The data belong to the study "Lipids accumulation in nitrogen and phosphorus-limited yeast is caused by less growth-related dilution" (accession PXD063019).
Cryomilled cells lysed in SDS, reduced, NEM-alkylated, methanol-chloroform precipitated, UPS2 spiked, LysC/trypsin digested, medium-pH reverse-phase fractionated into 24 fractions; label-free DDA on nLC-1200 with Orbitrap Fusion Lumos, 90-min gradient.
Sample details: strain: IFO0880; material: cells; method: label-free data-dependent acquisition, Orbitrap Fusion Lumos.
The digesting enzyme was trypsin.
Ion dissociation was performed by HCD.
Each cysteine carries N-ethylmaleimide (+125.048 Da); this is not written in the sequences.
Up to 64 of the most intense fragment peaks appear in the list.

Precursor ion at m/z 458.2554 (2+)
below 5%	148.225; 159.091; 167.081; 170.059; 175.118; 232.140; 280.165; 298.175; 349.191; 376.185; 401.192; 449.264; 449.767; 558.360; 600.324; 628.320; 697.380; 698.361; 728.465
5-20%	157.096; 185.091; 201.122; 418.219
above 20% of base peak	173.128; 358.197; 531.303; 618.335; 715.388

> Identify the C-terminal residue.
R, that is, arginine.

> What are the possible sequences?
SLPSLWGR 0.99

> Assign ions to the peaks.
157.10 [int(PS-CO)] | 159.09 [Imm-W] | 167.08 [int(PS-H2O)] | 173.13 [a2] | 175.12 [y1] | 185.09 [int(PS)] | 201.12 [b2] | 232.14 [y2] | 280.17 [b3-H2O] | 298.18 [b3] | 349.19 [y6-H2O++] | 358.20 [y6++] | 401.19 [y3-NH3] | 418.22 [y3] | 531.30 [y4] | 600.32 [y5-H2O] | 618.34 [y5] | 697.38 [y6-H2O] | 698.36 [y6-NH3] | 715.39 [y6]

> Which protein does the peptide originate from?
MFS monocarboxylic acid transporter (Rt10032_c02g1018, A0A511K9I2, Rhodotorula toruloides), residues 244 to 251; it is shared, with other genes numbering 3.

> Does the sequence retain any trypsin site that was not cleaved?
Missed cleavages: none.